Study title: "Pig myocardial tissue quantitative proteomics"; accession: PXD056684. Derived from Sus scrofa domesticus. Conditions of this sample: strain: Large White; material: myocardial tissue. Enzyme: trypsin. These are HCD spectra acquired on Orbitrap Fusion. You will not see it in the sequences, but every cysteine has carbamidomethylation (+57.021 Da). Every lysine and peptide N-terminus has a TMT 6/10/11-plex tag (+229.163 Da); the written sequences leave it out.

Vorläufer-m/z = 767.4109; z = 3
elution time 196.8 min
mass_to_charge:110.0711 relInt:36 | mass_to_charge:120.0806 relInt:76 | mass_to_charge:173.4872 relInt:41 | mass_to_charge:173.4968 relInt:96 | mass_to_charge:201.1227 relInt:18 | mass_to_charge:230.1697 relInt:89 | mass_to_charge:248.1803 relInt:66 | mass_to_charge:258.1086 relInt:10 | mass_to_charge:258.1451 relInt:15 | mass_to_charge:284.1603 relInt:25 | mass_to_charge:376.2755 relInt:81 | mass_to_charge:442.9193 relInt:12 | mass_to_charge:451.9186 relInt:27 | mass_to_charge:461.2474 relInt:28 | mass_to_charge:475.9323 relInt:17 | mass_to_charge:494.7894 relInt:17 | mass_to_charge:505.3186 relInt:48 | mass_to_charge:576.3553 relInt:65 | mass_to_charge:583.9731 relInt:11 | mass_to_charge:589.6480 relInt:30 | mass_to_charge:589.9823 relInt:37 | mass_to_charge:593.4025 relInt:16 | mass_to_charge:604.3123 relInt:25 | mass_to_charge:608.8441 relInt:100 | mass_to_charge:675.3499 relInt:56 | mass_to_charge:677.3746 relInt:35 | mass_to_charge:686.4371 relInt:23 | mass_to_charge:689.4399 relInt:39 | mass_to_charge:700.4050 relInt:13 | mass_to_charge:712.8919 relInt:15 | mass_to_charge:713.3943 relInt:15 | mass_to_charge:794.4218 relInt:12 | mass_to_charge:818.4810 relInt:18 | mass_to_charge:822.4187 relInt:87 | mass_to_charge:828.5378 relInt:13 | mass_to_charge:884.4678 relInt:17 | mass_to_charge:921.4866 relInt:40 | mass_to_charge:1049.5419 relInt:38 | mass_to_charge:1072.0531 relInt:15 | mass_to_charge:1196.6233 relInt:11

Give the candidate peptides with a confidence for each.
STGEAFVQFASQEIAEK, probability 0.99

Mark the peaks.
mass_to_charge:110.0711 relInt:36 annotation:n/a | mass_to_charge:120.0806 relInt:76 annotation:F immonium | mass_to_charge:173.4872 relInt:41 annotation:n/a | mass_to_charge:173.4968 relInt:96 annotation:n/a | mass_to_charge:201.1227 relInt:18 annotation:n/a | mass_to_charge:230.1697 relInt:89 annotation:tag ion | mass_to_charge:248.1803 relInt:66 annotation:n/a | mass_to_charge:258.1086 relInt:10 annotation:int(QE) | mass_to_charge:258.1451 relInt:15 annotation:n/a | mass_to_charge:284.1603 relInt:25 annotation:n/a | mass_to_charge:376.2755 relInt:81 annotation:y1 | mass_to_charge:442.9193 relInt:12 annotation:n/a | mass_to_charge:451.9186 relInt:27 annotation:n/a | mass_to_charge:461.2474 relInt:28 annotation:n/a | mass_to_charge:475.9323 relInt:17 annotation:n/a | mass_to_charge:494.7894 relInt:17 annotation:n/a | mass_to_charge:505.3186 relInt:48 annotation:y2 | mass_to_charge:576.3553 relInt:65 annotation:y3 | mass_to_charge:583.9731 relInt:11 annotation:n/a | mass_to_charge:589.6480 relInt:30 annotation:n/a | mass_to_charge:589.9823 relInt:37 annotation:n/a | mass_to_charge:593.4025 relInt:16 annotation:n/a | mass_to_charge:604.3123 relInt:25 annotation:b4 | mass_to_charge:608.8441 relInt:100 annotation:n/a | mass_to_charge:675.3499 relInt:56 annotation:b5 | mass_to_charge:677.3746 relInt:35 annotation:n/a | mass_to_charge:686.4371 relInt:23 annotation:n/a | mass_to_charge:689.4399 relInt:39 annotation:y4 | mass_to_charge:700.4050 relInt:13 annotation:n/a | mass_to_charge:712.8919 relInt:15 annotation:n/a | mass_to_charge:713.3943 relInt:15 annotation:n/a | mass_to_charge:794.4218 relInt:12 annotation:a6 | mass_to_charge:818.4810 relInt:18 annotation:y5 | mass_to_charge:822.4187 relInt:87 annotation:b6 | mass_to_charge:828.5378 relInt:13 annotation:n/a | mass_to_charge:884.4678 relInt:17 annotation:n/a | mass_to_charge:921.4866 relInt:40 annotation:b7 | mass_to_charge:1049.5419 relInt:38 annotation:b8 | mass_to_charge:1072.0531 relInt:15 annotation:n/a | mass_to_charge:1196.6233 relInt:11 annotation:b9

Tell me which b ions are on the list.
b4, b5, b6, b7, b8 and b9.

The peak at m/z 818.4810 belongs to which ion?
For m/z 818.4810, the assignment is y5: the last 5 residues (EIAEK), charge 1+.

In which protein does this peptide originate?
Heteroous nuclear ribonucleoprotein H1 (HNRNPH1, A0A8D1Y762), residues 188 to 204 (shared; other genes: 5).

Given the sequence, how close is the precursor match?
By calculation the m/z is 767.4107, which means an error of +0.3 ppm.